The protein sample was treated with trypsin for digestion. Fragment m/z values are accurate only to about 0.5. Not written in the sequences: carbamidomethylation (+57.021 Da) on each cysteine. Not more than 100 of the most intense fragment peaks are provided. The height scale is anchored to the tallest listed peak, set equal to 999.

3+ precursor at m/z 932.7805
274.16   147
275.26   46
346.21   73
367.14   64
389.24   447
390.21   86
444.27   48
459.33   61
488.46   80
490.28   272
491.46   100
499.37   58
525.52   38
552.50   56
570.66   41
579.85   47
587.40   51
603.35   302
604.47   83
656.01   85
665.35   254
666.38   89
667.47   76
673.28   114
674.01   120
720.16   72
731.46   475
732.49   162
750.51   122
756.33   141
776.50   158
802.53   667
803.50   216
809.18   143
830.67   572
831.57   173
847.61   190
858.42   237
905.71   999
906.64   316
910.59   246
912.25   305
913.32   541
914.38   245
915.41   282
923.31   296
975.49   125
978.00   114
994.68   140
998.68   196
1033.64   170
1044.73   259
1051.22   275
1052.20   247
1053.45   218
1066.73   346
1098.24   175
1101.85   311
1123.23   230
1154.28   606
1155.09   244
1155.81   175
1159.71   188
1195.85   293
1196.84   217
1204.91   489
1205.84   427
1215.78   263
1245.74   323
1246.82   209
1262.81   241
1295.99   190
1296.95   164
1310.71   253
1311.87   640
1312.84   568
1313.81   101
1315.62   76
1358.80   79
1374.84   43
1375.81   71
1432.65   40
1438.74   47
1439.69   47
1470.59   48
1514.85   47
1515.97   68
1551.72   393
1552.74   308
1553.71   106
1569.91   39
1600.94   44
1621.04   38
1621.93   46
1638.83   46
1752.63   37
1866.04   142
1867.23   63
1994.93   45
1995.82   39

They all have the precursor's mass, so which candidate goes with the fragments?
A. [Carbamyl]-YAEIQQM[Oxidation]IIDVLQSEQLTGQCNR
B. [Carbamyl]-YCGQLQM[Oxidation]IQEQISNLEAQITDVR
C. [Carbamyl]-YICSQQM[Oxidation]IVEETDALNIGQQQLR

B.

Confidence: strong
Annotation: 274.16: y2; 367.14: b2; 389.24: y3; 390.21: y3 isotope; 490.28: y4; 491.46: y4 isotope; 579.85: y10++; 603.35: y5; 604.47: y5 isotope; 656.01: b10++; 665.35: b5; 666.38: b5 isotope; 731.46: y6; 732.49: y6 isotope; 776.50: b12++; 802.53: y7; 803.50: y7 isotope; 923.31: b7-NH3; 1033.64: b17++; 1044.73: y9; 1053.45: b8; 1066.73: y18++; 1123.23: y19++; 1154.28: b19++; 1195.85: b20-H2O++; 1204.91: b20++; 1215.78: y21++; 1245.74: y11; 1246.82: y11 isotope; 1295.99: y22++; 1310.71: b10; 1311.87: b22++; 1358.80: y12; 1438.74: b11; 1439.69: b11 isotope; 1551.72: b12; 1552.74: b12 isotope; 1638.83: b13; 1994.93: b16; 1995.82: b16 isotope